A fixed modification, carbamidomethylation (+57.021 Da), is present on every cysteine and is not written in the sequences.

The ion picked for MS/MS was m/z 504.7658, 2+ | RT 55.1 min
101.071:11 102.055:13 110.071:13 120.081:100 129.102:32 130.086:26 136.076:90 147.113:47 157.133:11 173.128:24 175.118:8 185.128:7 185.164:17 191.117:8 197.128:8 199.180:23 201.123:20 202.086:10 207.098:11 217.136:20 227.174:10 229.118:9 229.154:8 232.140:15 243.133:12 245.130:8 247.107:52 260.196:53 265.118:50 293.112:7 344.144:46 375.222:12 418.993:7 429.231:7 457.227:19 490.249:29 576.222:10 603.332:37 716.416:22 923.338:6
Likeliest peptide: EYLLDDIK
Reliability: secure
Mods: none
Chemical formula: C46H73N9O16
Error: -0.5 ppm
Matched intensity: 59%
Bond coverage: 6 of 7
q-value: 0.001
Measured neutral mass: 1007.517 Da
Residues whose order the peaks leave open: E1-Y2
Peak annotations:
mz,ion
102.055,a_1
129.102,y_1-H2O
130.086,y_1-NH3
136.076,immonium Y
147.113,y_1
199.180,internal-LL-CO
201.123,internal-LD-CO
227.174,internal-LL
229.118,internal-LD
260.196,y_2
265.118,a_2
293.112,b_2
344.144,internal-LDD
375.222,y_3
457.227,internal-LLDD
490.249,y_4
603.332,y_5
716.416,y_6

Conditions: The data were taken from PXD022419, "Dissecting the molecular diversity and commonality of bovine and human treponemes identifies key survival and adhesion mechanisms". Protease for the digest: trypsin. Which instrument? Q Exactive.